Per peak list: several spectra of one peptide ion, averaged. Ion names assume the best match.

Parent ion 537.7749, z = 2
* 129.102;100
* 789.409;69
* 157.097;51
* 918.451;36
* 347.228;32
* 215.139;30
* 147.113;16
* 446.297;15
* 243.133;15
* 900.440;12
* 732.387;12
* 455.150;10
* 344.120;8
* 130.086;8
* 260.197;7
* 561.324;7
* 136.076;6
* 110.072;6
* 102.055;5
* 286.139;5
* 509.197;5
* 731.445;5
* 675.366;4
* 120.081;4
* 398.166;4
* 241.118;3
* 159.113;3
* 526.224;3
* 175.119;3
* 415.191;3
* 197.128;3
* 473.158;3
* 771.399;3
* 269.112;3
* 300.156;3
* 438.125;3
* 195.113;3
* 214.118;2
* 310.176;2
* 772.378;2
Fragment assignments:
147.11 y1
260.20 y2
347.23 y3
446.30 y4
561.32 y5
675.37 y6
732.39 y7
789.41 y8
918.45 y9
157.10 b1
286.14 b2
130.09 y1-NH3
771.40 y8-H2O
772.38 y8-NH3
900.44 y9-H2O
129.10 a1
344.12 int. GGND
102.06 Imm-E
Top hit: [Carbamyl]-LEGGNDVSLK
Estimated probability: 0.99
Lower-ranked matches: none
Intensity explained: 77%; Bond coverage: 9 of 9; Organism: Escherichia coli; Stretches of unproven order: none

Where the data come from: Sample origin: Escherichia coli. Tandem mass spectra were obtained by HCD.